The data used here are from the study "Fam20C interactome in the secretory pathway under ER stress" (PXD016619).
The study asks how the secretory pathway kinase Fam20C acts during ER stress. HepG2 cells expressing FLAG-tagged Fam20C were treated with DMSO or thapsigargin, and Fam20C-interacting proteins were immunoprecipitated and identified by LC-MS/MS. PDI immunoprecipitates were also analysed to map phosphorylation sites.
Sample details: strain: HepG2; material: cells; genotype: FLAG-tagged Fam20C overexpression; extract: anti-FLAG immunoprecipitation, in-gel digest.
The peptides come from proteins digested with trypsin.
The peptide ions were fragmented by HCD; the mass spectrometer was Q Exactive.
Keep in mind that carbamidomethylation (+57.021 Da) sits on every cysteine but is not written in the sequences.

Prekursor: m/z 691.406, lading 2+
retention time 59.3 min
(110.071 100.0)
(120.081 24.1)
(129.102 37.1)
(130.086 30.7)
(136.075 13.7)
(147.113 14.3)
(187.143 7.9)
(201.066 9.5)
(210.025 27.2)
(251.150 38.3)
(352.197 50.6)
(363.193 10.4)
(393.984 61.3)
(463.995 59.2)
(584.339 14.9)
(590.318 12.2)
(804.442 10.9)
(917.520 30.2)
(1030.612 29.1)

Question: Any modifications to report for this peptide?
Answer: Nope.

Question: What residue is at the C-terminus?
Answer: K = lysine.

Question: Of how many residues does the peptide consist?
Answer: It contains 12 residues.

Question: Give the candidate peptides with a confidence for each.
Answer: TLHLLTLNLSEK (prob. 0.99)

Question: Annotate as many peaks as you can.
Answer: 147.113 = y1, 590.318 = y5, 804.442 = y7, 917.520 = y8, 1030.612 = y9, 584.339 = y10^2, 352.197 = b3, 129.102 = y1-18, 130.086 = y1-17, 187.143 = a2, 251.150 = internal LH, 110.071 = H immonium

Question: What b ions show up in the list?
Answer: b3.

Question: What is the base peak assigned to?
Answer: m/z 110.071 is due to H immonium, that is, the immonium ion of histidine.

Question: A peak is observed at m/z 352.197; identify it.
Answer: The signal at m/z 352.197 is annotated b3: the first 3 residues (TLH), charge 1+.